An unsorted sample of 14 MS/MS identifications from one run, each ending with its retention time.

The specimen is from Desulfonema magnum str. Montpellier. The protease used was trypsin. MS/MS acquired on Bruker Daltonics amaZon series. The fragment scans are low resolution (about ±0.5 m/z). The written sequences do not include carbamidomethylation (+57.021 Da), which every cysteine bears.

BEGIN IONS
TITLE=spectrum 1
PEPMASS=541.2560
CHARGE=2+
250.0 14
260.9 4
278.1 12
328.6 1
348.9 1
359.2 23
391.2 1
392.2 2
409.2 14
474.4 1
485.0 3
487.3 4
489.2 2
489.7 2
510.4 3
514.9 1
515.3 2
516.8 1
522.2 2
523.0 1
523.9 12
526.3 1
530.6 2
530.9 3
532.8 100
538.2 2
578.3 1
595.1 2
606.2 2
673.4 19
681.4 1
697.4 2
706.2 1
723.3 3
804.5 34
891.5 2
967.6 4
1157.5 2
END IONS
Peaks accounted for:
a(2)+ 250.0
b(2)+ 278.1
y(3)+ 359.2
b(3)-H2O+ 391.2
b(3)+ 409.2
y(4)+ 487.3
b(4)+ 538.2
y(6)+ 673.4
b(6)+ 723.3
y(7)+ 804.5
y(8)+ 967.6
Peptide call: NYMEGKPSR (0.99)
Recorded at 21.5 min

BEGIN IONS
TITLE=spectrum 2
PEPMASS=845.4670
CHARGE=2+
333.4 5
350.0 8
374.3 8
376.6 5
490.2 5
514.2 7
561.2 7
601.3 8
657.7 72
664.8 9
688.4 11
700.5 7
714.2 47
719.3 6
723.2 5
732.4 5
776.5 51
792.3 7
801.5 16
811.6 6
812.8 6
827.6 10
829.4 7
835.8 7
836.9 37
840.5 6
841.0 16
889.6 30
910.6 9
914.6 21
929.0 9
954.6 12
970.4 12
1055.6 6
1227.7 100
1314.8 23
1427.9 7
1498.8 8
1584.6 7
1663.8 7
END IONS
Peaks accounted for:
y(3)+ 374.3
y(5)-NH3+ 601.3
y(12)++ 657.7
b(6)+ 688.4
y(13)++ 714.2
y(6)+ 719.3
y(7)+ 776.5
b(7)+ 801.5
parent-H2O++ 836.9
y(8)+ 889.6
b(8)+ 914.6
b(9)-NH3+ 954.6
b(10)-NH3+ 1055.6
y(11)+ 1227.7
y(12)+ 1314.8
y(13)+ 1427.9
b(14)-NH3+ 1498.8
Peptide call: YVISPQIIGTEDAKR (0.99)
Recorded at 85.6 min

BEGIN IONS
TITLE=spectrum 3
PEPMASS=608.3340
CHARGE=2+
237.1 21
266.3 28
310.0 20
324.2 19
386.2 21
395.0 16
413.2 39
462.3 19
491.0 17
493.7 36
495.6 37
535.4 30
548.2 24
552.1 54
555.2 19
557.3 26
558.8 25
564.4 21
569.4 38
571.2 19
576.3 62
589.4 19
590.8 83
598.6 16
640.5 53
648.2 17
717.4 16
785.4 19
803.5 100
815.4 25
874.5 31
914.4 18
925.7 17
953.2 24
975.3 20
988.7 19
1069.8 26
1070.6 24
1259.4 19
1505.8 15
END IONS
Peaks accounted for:
y(2)-H2O+ 266.3
b(3)-H2O+ 324.2
b(4)+ 413.2
b(10)++ 535.4
a(5)+ 548.2
y(10)++ 552.1
y(5)+ 569.4
b(5)+ 576.3
y(6)+ 640.5
b(7)-NH3+ 717.4
y(7)-H2O+ 785.4
y(7)+ 803.5
b(8)-H2O+ 815.4
y(8)+ 874.5
b(9)-H2O+ 914.4
y(9)+ 988.7
b(10)+ 1069.8
Peptide call: INNAYASVVHK (0.99)
Recorded at 39.7 min

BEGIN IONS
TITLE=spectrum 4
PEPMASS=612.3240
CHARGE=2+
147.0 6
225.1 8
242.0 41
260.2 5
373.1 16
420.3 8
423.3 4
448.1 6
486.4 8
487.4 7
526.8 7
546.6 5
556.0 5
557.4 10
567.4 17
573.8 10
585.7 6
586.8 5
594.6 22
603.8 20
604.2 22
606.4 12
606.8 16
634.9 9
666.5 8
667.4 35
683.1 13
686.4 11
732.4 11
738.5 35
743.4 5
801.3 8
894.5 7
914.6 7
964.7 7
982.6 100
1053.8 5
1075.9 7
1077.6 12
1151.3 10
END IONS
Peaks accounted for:
y(1)+ 147.0
b(2)-NH3+ 225.1
b(2)+ 242.0
y(2)+ 260.2
b(3)+ 373.1
y(3)+ 423.3
b(4)+ 486.4
y(9)++ 556.0
b(5)+ 557.4
parent-NH3++ 604.2
y(5)+ 667.4
b(6)+ 686.4
y(6)+ 738.5
b(7)+ 801.3
y(8)+ 982.6
b(9)+ 1077.6
Peptide call: LQMLAEDYLK (0.99)
Recorded at 105.3 min

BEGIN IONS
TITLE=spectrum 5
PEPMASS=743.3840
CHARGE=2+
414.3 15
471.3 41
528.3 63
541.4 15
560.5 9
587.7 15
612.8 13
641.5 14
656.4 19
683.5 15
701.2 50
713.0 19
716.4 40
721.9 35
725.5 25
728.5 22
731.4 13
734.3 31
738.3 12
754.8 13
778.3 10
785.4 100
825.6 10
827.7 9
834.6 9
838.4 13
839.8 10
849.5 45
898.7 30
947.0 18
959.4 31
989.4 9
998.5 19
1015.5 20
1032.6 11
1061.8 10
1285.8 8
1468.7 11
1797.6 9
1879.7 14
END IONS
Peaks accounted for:
y(4)+ 414.3
y(5)+ 471.3
y(6)+ 528.3
y(7)+ 641.5
b(6)-H2O+ 683.5
b(6)+ 701.2
y(8)+ 728.5
parent-H2O++ 734.3
y(9)+ 785.4
y(10)+ 898.7
b(10)+ 1015.5
y(11)+ 1061.8
Peptide call: YGGFYLGSIGGPAAR (0.99)
Recorded at 112.6 min

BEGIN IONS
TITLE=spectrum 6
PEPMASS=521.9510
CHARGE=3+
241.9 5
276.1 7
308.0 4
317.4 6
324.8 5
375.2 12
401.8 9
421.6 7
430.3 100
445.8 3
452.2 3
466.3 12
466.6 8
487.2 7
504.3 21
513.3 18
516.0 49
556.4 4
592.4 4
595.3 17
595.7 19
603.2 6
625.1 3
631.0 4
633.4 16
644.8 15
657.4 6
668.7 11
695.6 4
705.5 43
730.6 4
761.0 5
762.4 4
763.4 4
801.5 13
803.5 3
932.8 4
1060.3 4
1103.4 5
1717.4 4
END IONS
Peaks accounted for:
y(2)+ 276.1
y(5)++ 317.4
y(3)+ 375.2
b(7)++ 401.8
y(7)++ 430.3
b(8)++ 466.3
y(4)+ 504.3
parent-H2O+++ 516.0
b(5)+ 592.4
b(10)++ 595.7
y(5)+ 633.4
b(11)++ 644.8
b(12)++ 695.6
b(6)+ 705.5
y(6)+ 762.4
Peptide call: VLHIEIPEEEVTR (0.99)
Recorded at 93.2 min

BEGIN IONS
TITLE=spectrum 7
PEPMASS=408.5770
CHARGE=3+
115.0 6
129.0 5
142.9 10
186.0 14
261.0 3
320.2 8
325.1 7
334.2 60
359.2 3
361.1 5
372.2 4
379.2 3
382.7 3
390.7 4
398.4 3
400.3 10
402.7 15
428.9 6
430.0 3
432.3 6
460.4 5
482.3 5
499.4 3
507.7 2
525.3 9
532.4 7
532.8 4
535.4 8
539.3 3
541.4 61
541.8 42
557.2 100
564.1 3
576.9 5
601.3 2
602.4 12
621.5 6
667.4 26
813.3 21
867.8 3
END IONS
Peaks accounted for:
a(2)+ 115.0
y(1)-H2O+ 129.0
b(2)+ 142.9
b(7)-H2O++ 325.1
b(7)++ 334.2
y(3)+ 361.1
b(8)++ 382.7
y(7)++ 400.3
parent-H2O+++ 402.7
b(9)++ 432.3
y(10)-H2O++ 532.4
y(10)++ 541.4
y(5)+ 557.2
y(11)++ 576.9
b(7)+ 667.4
Peptide call: AAGKPLEPVVDK (0.99)
Recorded at 35.8 min

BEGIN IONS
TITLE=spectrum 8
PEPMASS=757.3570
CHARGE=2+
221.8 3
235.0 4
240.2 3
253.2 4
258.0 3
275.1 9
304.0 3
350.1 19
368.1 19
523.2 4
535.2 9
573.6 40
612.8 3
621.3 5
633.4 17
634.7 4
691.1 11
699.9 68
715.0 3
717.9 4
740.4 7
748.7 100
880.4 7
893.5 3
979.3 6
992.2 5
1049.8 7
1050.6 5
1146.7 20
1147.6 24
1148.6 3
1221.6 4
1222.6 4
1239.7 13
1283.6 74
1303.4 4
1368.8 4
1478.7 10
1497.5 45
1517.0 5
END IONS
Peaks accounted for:
y(2)-NH3+ 258.0
y(2)+ 275.1
b(3)-H2O+ 350.1
b(3)+ 368.1
y(4)+ 535.2
y(10)++ 573.6
b(6)+ 621.3
y(11)-H2O++ 633.4
y(12)-H2O++ 691.1
y(12)++ 699.9
parent-H2O++ 748.7
b(8)+ 880.4
y(7)+ 893.5
b(9)+ 979.3
y(10)+ 1146.7
b(11)-H2O+ 1221.6
b(11)+ 1239.7
y(11)+ 1283.6
Peptide call: DDHPGVQMVMEQK (0.99)
Recorded at 66.1 min

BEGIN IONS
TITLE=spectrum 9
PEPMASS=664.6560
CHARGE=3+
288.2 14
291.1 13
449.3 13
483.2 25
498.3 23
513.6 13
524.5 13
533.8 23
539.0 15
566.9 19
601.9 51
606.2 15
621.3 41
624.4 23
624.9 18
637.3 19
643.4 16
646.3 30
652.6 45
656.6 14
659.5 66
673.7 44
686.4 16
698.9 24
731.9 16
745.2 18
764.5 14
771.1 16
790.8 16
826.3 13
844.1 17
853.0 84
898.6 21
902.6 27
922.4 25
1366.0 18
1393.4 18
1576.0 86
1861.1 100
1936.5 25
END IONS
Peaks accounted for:
b(3)+ 288.2
y(5)+ 483.2
b(9)++ 498.3
b(10)-H2O++ 539.0
y(19)+++ 621.3
y(13)++ 624.4
b(6)+ 646.3
y(14)++ 673.7
b(14)++ 698.9
y(15)++ 731.9
b(7)+ 745.2
b(16)++ 790.8
b(17)++ 826.3
y(17)-H2O++ 844.1
y(17)++ 853.0
y(10)+ 898.6
y(18)++ 902.6
y(19)-H2O++ or y(19)-NH3++ 922.4
y(16)+ 1576.0
y(19)+ 1861.1
Peptide call: MGVENDVHIVGASSLAAGHK (0.99)
Recorded at 75.2 min

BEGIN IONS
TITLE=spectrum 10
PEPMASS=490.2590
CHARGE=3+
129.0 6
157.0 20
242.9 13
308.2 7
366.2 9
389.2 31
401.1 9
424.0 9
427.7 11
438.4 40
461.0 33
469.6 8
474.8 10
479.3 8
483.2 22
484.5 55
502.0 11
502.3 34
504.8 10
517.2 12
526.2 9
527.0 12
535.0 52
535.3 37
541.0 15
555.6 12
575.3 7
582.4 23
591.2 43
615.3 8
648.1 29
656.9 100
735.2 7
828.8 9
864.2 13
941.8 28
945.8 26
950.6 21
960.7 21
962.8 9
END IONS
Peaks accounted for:
b(2)+ 157.0
y(6)++ 308.2
y(4)+ 389.2
b(4)+ 401.1
b(8)++ 427.7
y(12)+++ 438.4
y(5)+ 502.3
y(10)++ 535.0
b(10)++ 541.0
y(11)-H2O++ 582.4
y(11)++ 591.2
y(6)+ 615.3
y(12)++ 656.9
Peptide call: GVMLTHTNLIGNAK (0.99)
Recorded at 67.3 min

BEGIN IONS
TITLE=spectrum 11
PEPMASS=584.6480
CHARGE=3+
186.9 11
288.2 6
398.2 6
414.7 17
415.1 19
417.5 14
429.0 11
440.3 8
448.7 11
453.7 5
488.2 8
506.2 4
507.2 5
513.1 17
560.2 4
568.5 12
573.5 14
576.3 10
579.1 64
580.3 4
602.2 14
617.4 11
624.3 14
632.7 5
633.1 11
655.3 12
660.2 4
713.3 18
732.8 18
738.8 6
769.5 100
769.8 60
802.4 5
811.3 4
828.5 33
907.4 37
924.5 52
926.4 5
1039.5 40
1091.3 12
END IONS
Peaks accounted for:
y(2)+ 288.2
y(7)++ 415.1
y(3)+ 417.5
b(8)-H2O++ 453.7
y(4)+ 488.2
b(10)++ or y(10)-H2O++ 568.5
parent-H2O+++ 579.1
y(5)+ 617.4
b(11)-H2O++ or b(11)-NH3++ 624.3
b(11)++ 633.1
y(11)++ 655.3
b(13)++ 732.8
y(13)++ 769.5
y(7)+ 828.5
b(8)+ 924.5
y(9)+ 1039.5
Peptide call: TLLDRNPNPNEAEIR (0.99)
Recorded at 65.5 min

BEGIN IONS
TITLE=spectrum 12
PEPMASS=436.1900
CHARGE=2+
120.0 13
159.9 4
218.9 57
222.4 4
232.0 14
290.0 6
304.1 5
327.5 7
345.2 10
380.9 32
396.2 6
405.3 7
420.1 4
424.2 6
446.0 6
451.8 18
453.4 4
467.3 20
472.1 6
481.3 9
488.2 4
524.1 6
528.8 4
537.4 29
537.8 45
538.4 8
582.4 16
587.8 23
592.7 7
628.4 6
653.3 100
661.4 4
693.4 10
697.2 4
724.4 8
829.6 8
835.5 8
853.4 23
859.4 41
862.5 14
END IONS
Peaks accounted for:
b(4)+ 405.3
y(3)+ 467.3
y(4)+ 582.4
y(5)+ 653.3
b(6)+ 697.2
y(6)+ 724.4
Peptide call: FAADYER (0.99)
Recorded at 37.3 min

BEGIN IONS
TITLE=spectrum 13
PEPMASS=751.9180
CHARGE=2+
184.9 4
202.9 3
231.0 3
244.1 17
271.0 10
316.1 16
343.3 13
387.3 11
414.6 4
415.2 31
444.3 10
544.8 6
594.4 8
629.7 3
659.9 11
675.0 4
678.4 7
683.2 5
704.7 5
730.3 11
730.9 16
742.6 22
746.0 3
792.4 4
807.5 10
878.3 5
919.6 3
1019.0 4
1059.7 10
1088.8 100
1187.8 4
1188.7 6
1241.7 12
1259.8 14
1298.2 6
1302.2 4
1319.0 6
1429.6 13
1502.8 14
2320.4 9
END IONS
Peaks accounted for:
b(2)+ 184.9
y(2)+ 244.1
b(3)+ 316.1
y(3)+ 343.3
a(4)+ 387.3
b(4)+ 415.2
y(4)+ 444.3
y(10)++ 544.8
y(11)++ 594.4
y(12)++ 659.9
parent-H2O++ 742.6
y(7)+ 807.5
y(8)+ 878.3
b(10)+ 1059.7
y(10)+ 1088.8
y(11)+ 1187.8
b(12)-H2O+ 1241.7
b(12)+ 1259.8
y(12)+ 1319.0
Peptide call: ALMVPLAEYATVPK (0.99)
Recorded at 130.3 min

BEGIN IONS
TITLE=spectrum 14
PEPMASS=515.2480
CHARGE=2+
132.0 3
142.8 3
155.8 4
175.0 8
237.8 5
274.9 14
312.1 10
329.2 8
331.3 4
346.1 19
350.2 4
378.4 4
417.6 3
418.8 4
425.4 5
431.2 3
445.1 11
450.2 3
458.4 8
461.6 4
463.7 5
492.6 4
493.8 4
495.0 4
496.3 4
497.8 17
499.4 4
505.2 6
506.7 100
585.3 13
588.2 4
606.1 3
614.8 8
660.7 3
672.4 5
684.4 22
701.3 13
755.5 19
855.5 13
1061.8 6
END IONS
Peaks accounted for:
y(1)+ 175.0
b(2)+ 274.9
y(2)+ 312.1
b(3)-NH3+ 329.2
b(3)+ 346.1
y(6)++ 378.4
y(3)+ 425.4
b(4)+ 445.1
y(7)++ 458.4
y(4)+ 585.3
b(5)-NH3+ 588.2
y(5)+ 684.4
b(6)-NH3+ 701.3
y(6)+ 755.5
b(7)+ 855.5
Peptide call: NCAVCIHR (0.99)
Recorded at 24.7 min